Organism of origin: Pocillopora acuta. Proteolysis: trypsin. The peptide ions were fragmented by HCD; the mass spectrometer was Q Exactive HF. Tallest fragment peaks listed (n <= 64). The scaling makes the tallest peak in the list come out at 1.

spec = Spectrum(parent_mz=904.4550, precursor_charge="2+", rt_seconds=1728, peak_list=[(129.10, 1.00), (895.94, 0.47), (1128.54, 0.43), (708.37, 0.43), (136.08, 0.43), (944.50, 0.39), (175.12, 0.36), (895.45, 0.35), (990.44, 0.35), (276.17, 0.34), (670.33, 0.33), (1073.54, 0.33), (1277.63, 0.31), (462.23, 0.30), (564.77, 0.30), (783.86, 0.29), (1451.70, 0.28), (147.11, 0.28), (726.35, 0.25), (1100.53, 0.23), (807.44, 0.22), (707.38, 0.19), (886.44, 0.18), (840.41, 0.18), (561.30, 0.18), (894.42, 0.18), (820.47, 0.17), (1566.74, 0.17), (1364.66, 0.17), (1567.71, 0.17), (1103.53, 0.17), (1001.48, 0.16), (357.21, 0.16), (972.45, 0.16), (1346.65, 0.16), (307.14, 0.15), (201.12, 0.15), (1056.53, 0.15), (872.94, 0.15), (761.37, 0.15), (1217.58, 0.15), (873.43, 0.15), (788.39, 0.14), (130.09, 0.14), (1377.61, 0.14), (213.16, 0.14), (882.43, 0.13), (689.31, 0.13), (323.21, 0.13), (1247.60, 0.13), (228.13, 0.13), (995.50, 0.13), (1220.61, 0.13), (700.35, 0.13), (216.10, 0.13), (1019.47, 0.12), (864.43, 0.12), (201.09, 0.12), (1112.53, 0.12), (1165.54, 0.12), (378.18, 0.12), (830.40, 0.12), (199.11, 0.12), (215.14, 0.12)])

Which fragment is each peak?
175.12,y(1)
276.17,y(2)
462.23,y(4)
561.30,y(5)
708.37,y(6)
807.44,y(7)
944.50,y(8)
1073.54,y(9)
1220.61,y(10)
1277.63,y(11)
1364.66,y(12)
1451.70,y(13)
726.35,y(13) 2+
1566.74,y(14)
783.86,y(14) 2+
840.41,y(15) 2+
357.21,b(3)
864.43,b(8)
1001.48,b(9)
1100.53,b(10)
1247.60,b(11)
1346.65,b(12)
895.45,parent-H2O 2+
895.94,parent-NH3 2+

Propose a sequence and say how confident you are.
KLDSSGFEHVFVGETR, probability 99%